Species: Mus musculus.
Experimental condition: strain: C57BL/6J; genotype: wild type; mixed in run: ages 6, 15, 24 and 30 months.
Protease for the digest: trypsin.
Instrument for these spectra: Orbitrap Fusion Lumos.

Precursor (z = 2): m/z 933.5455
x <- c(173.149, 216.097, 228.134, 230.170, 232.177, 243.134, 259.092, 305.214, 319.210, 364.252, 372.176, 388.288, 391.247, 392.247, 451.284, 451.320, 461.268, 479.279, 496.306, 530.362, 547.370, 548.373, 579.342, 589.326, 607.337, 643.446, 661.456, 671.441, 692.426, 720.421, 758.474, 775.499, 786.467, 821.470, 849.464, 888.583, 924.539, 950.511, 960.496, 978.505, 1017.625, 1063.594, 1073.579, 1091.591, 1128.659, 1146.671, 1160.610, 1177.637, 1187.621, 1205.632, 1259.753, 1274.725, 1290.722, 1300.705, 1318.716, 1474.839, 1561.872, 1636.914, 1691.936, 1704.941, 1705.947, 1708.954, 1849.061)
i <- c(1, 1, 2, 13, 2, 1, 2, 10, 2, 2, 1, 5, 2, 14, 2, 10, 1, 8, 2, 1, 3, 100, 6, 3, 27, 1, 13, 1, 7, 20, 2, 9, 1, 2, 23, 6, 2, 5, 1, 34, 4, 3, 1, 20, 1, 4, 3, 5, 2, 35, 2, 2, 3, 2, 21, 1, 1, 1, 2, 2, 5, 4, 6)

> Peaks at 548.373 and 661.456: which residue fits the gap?
Difference 113.083, in line with leucine or isoleucine (L/I) (residue mass 113.084).

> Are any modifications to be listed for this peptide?
Yes. Modification(s): a TMTpro tag on the N-terminus and a TMTpro tag on K11.

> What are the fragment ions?
y1 +K(tmtpro)	451.320
y2 +P	548.373
y3 +L	661.456
y4 +N	775.499
y5 +L	888.583
y6 +E	1017.625
y7 +E	1146.671
y8 +I	1259.753
y10 +SQ	1474.839
b1 +(tmtpro)-S	392.247
b2 +S	479.279
b3 +Q	607.337
b4 +I	720.421
b5 +E	849.464
b6 +E	978.505
b7 +L	1091.591
b8 +N	1205.632
b9 +L	1318.716
y2-H2O	530.362
y3-H2O	643.446
y4-NH3	758.474
y7-H2O	1128.659
b2-H2O	461.268
b3-H2O	589.326
b6-H2O	960.496
b7-H2O	1073.579
b8-H2O	1187.621
b9-H2O	1300.705
a1	364.252
a2	451.284
a3	579.342
a4	692.426
a5	821.470
a6	950.511
a7	1063.594
a8	1177.637
a9	1290.722
precursor-H2O^2	924.539
int. SQ	216.097
int. LN	228.134
int. IE	243.134
int. EE	259.092
int. IEE	372.176
tag ion	305.214

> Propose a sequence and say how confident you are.
  (tmtpro)-SSQIEELNLPK(tmtpro) 0.99

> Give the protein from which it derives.
Serine (or cysteine) peptidase inhibitor, clade A, member 3K (Serpina3k, A0A0R4J0I1), residues 304 to 314.